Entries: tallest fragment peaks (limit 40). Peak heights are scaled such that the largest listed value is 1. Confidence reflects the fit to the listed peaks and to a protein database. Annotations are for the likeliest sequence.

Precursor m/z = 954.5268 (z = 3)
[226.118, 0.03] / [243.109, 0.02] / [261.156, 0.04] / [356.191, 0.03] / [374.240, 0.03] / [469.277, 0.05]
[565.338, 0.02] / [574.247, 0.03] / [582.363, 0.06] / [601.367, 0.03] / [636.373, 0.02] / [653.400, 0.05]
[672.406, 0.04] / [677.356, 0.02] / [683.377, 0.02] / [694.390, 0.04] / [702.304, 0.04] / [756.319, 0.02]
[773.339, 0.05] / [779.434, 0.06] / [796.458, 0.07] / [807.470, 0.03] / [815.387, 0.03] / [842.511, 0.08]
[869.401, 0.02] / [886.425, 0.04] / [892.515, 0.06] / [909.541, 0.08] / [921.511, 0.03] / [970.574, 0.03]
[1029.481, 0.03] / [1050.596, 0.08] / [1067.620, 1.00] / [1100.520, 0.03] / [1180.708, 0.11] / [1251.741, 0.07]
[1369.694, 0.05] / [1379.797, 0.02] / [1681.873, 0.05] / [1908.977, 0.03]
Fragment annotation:
1067.620	y10
1180.708	y11
909.541	b8
842.511	y8
1050.596	y10-NH3
796.458	b7
1251.741	y12
892.515	b8-NH3
582.363	b5
779.434	b7-NH3
469.277	b4
1369.694	b13
653.400	b6
1681.873	b16
672.406	y6
261.156	y2
226.118	internal PQ
601.367	y5
356.191	internal LNQ
970.574	y9
374.240	y3
565.338	b5-NH3
243.109	internal NQ
636.373	b6-NH3
1379.797	y13
Peptide candidates:
1) LLNQLAE(+14.02)IGNSSDLQALPQGLANLLNK (90%)
Calculated monoisotopic mass: 2860.5658 Da; Bond coverage: 16 of 26; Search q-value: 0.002; Measured neutral mass: 2860.559 Da; Residues the ladder does not order: L1-Q4, G9-D13, G20-L21, N23-L24, N26-K27

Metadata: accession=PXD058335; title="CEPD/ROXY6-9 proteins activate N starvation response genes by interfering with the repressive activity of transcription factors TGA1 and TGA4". Organism: Arabidopsis thaliana. Conditions of this sample: strain: Col-0; material: root; treatment: biotin 150 µM, 1 h; extract: streptavidin pull-down of biotinylated proteins. Protein cleavage by trypsin. Data were collected on Q Exactive HF. Note that fragments of known charge are reported as if singly charged.